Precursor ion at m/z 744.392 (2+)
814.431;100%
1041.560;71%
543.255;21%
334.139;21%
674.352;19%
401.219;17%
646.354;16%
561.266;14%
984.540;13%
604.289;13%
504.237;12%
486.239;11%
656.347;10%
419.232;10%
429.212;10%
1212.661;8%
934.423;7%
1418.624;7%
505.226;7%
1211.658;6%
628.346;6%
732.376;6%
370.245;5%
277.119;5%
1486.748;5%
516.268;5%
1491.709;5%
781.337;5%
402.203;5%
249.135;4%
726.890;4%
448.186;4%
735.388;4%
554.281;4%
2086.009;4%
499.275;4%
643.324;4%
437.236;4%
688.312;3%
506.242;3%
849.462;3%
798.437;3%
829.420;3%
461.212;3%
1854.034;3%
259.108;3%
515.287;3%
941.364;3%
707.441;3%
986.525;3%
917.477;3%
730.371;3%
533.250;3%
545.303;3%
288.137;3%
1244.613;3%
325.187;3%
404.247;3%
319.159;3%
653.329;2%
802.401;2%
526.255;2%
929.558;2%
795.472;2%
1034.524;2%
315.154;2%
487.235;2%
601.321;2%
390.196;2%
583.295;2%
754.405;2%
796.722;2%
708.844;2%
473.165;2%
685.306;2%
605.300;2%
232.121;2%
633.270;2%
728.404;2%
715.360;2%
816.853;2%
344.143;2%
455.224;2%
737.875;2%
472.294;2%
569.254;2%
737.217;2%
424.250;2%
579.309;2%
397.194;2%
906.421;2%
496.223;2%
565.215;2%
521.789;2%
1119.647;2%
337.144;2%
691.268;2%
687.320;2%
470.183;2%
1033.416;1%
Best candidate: EFGIGGIPIVDENK (firm)
Modifications: none
Elemental formula: C67H106N16O22
Bonds covered: 9 of 13
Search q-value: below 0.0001
Source protein: Inosine-5'-monophosphate dehydrogenase (guaB, A0A1M7C5P0)
Species: Flavobacterium johnsoniae
Stretches of unproven order: E1-F2, P8-I9, E12-K14
Marked peaks: 259.108 (b2-H2O) | 277.119 (b2) | 325.187 (GGIP internal) | 334.139 (b3) | 344.143 (VDE internal) | 390.196 (y3) | 429.212 (b4-H2O) | 486.239 (b5-H2O) | 504.237 (b5) | 505.226 (y4) | 543.255 (b6-H2O) | 554.281 (PIVDE internal) | 561.266 (b6) | 604.289 (y5) | 646.354 (a7) | 656.347 (b7-H2O) | 674.352 (b7) | 735.388 (precursor-H2O^2) | 814.431 (y7) | 984.540 (y9) | 1041.560 (y10) | 1211.658 (y12) | 1212.661 (y12 M+1)

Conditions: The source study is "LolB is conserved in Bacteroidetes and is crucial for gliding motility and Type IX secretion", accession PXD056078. Derived from Flavobacterium johnsoniae. Digestion enzyme: trypsin. The experiment used timsTOF Pro as its mass spectrometer.